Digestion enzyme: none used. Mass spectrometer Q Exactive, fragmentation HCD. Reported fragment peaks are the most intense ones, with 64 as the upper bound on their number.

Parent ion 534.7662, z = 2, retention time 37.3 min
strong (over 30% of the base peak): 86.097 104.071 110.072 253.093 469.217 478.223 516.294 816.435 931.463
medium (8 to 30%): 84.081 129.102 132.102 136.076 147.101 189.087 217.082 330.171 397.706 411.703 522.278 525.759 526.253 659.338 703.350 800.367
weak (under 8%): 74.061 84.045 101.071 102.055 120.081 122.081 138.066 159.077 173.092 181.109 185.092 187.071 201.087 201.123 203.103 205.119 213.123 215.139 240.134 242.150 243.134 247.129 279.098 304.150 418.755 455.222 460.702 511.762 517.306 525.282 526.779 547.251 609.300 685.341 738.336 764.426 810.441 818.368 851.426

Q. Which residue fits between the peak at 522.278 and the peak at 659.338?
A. Gap: 137.060 | Match: histidine (H) | Residue mass: 137.059

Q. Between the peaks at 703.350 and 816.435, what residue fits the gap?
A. Spacing 113.085 -> leucine or isoleucine (L/I), residue mass 113.084.

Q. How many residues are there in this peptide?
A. 8 residues in total.

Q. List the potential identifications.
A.
* HDIRHYDL [99%]

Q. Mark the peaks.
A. 132.102 = y1 +L; 247.129 = y2 +D; 547.251 = y4 +HY; 703.350 = y5 +R; 816.435 = y6 +I; 931.463 = y7 +D; 253.093 = b2 +HD; 522.278 = b4 +IR; 659.338 = b5 +H; 330.171 = b5^2+; 411.703 = b6^2+ +Y; 469.217 = b7^2+ +D; 685.341 = y5-18; 460.702 = b7-17^2+; 525.759 = p-18^2+; 526.253 = p-17^2+; 279.098 = internal YD; 86.097 = L/I immonium; 110.072 = H immonium; 136.076 = Y immonium

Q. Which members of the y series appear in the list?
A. y1, y2, y4, y5, y6 and y7.

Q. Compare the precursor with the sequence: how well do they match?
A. The computed m/z is 534.7647; the error is therefore +2.8 ppm.

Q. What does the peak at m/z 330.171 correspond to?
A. The signal at m/z 330.171 corresponds to b5^2+, namely the first 5 residues (HDIRH), charge 2+.

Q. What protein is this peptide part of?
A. Helicase MOV-10 (MOV10, Q9HCE1), residues 353 to 360.